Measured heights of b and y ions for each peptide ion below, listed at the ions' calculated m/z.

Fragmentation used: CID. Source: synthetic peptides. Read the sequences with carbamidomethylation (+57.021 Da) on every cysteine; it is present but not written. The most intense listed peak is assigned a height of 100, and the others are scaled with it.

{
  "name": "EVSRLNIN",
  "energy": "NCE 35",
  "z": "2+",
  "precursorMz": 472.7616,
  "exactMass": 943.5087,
  "ms2": [[229.118, 15.8, "b2"], [246.145, 21.1, "y2"], [315.190, 6.6, "y5 2+"], [316.150, 14.5, "b3"], [350.193, 3.9, "b6 2+"], [358.706, 84.2, "y6 2+"], [360.188, 26.3, "y3"], [406.735, 100.0, "b7 2+"], [408.240, 51.3, "y7 2+"], [472.251, 1.3, "b4"], [585.336, 7.9, "b5"], [629.373, 14.5, "y5"], [699.378, 13.2, "b6"], [716.405, 26.3, "y6"], [812.462, 34.2, "b7"], [815.473, 1.3, "y7"]]
}

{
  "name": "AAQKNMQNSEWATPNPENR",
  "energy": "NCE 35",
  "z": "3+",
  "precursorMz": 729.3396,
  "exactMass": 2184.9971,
  "ms2": [[257.143, 6.8, "b5 2+"], [258.132, 4.5, "y4 2+"], [271.140, 4.5, "b3"], [289.162, 15.9, "y2"], [315.154, 4.5, "y5 2+"], [322.663, 2.3, "b6 2+"], [363.680, 18.2, "y6 2+"], [386.692, 2.3, "b7 2+"], [399.235, 4.5, "b4"], [414.204, 15.9, "y7 2+"], [418.204, 4.5, "y3"], [443.714, 4.5, "b8 2+"], [449.723, 4.5, "y8 2+"], [487.230, 13.6, "b9 2+"], [513.278, 9.1, "b5"], [515.257, 45.5, "y4"], [542.762, 25.0, "y9 2+"], [551.751, 20.5, "b10 2+"], [607.283, 6.8, "y10 2+"], [629.300, 22.7, "y5"], [644.318, 56.8, "b6"], [650.799, 11.4, "y11 2+"], [680.309, 100.0, "b12 2+"], [707.821, 56.8, "y12 2+"], [726.353, 4.5, "y6"], [771.850, 6.8, "y13 2+"], [772.377, 6.8, "b7"], [779.359, 6.8, "b14 2+"], [827.401, 97.7, "y7"], [836.381, 31.8, "b15 2+"], [837.370, 4.5, "y14 2+"], [884.907, 6.8, "b16 2+"], [886.420, 11.4, "b8"], [894.392, 4.5, "y15 2+"], [898.438, 31.8, "y8"], [949.429, 13.6, "b17 2+"], [958.439, 2.3, "y16 2+"], [973.452, 6.8, "b9"], [1006.450, 4.5, "b18 2+"], [1057.987, 4.5, "y18 2+"], [1084.517, 15.9, "y9"], [1102.495, 47.7, "b10"], [1288.574, 9.1, "b11"], [1359.611, 6.8, "b12"], [1460.659, 6.8, "b13"]]
}

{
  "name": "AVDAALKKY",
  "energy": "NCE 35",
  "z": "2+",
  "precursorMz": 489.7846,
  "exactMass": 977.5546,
  "ms2": [[171.113, 25.0, "b2"], [182.081, 20.0, "y1"], [286.140, 36.0, "b3"], [310.176, 26.0, "y2"], [311.700, 7.0, "y5 2+"], [347.218, 16.0, "y6 2+"], [357.177, 10.0, "b4"], [399.248, 5.0, "b8 2+"], [404.732, 100.0, "y7 2+"], [428.214, 17.0, "b5"], [438.271, 20.0, "y3"], [454.266, 29.0, "y8 2+"], [541.298, 21.0, "b6"], [551.355, 25.0, "y4"], [622.392, 34.0, "y5"], [669.393, 7.0, "b7"], [693.429, 42.0, "y6"], [797.488, 33.0, "b8"], [808.456, 87.0, "y7"]]
}

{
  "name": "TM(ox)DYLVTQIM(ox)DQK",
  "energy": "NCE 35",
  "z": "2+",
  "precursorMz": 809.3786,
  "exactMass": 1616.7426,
  "ms2": [[249.090, 2.0, "b2"], [275.171, 3.0, "y2"], [364.117, 7.0, "b3"], [390.198, 8.0, "y3"], [440.216, 24.0, "y7 2+"], [527.181, 11.0, "b4"], [537.234, 20.0, "y4"], [546.292, 2.0, "y9 2+"], [627.824, 1.0, "y10 2+"], [640.265, 15.0, "b5"], [650.318, 22.0, "y5"], [685.337, 1.0, "y11 2+"], [739.333, 39.0, "b6"], [758.855, 3.0, "y12 2+"], [778.376, 31.0, "y6"], [840.381, 7.0, "b7"], [879.424, 100.0, "y7"], [968.439, 9.0, "b8"], [978.492, 48.0, "y8"], [1081.523, 13.0, "b9"], [1091.577, 24.0, "y9"], [1228.559, 8.0, "b10"], [1254.640, 7.0, "y10"], [1343.586, 7.0, "b11"], [1369.667, 13.0, "y11"], [1471.644, 5.0, "b12"]]
}